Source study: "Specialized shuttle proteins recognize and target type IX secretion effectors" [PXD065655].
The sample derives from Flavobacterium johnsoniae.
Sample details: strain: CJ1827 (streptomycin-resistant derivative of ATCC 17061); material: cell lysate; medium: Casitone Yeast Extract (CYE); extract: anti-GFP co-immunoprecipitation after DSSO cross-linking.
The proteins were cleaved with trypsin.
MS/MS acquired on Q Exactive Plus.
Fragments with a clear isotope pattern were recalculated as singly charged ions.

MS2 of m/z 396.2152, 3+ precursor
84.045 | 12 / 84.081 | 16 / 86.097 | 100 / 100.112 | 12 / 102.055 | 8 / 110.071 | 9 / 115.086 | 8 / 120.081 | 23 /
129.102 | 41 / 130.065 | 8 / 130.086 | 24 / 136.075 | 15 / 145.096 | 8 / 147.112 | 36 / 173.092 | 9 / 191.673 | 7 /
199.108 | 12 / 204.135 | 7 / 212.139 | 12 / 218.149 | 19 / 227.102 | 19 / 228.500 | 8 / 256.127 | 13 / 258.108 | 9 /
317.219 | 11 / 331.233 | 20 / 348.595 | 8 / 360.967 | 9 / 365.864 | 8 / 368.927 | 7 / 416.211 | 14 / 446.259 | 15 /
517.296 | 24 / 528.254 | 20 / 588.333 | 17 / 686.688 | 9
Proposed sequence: ATTPEVAADLAK
Est. probability: 99%
Chemical formula: C51H87N13O19
Explained intensity: 67%
Bond coverage: 7 of 11
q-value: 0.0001
Species: Flavobacterium johnsoniae
Observed mass: 1185.624 Da
Labelled peaks:
84.045 | 12 <immonium E-H2O> / 84.081 | 16 <immonium K-NH3> / 86.097 | 100 <immonium L/I> / 100.112 | 12 <unassigned> / 102.055 | 8 <immonium E> / 110.071 | 9 <unassigned> / 115.086 | 8 <unassigned> / 120.081 | 23 <unassigned> /
129.102 | 41 <y1-H2O> / 130.065 | 8 <unassigned> / 130.086 | 24 <y1-NH3> / 136.075 | 15 <unassigned> / 145.096 | 8 <a2> / 147.112 | 36 <y1> / 173.092 | 9 <b2> / 191.673 | 7 <unassigned> /
199.108 | 12 <int TP> / 204.135 | 7 <unassigned> / 212.139 | 12 <unassigned> / 218.149 | 19 <y2> / 227.102 | 19 <int PE> / 228.500 | 8 <unassigned> / 256.127 | 13 <b3-H2O> / 258.108 | 9 <int AAD> /
317.219 | 11 <unassigned> / 331.233 | 20 <y3> / 348.595 | 8 <unassigned> / 360.967 | 9 <unassigned> / 365.864 | 8 <unassigned> / 368.927 | 7 <unassigned> / 416.211 | 14 <unassigned> / 446.259 | 15 <y4> /
517.296 | 24 <y5> / 528.254 | 20 <unassigned> / 588.333 | 17 <y6> / 686.688 | 9 <unassigned>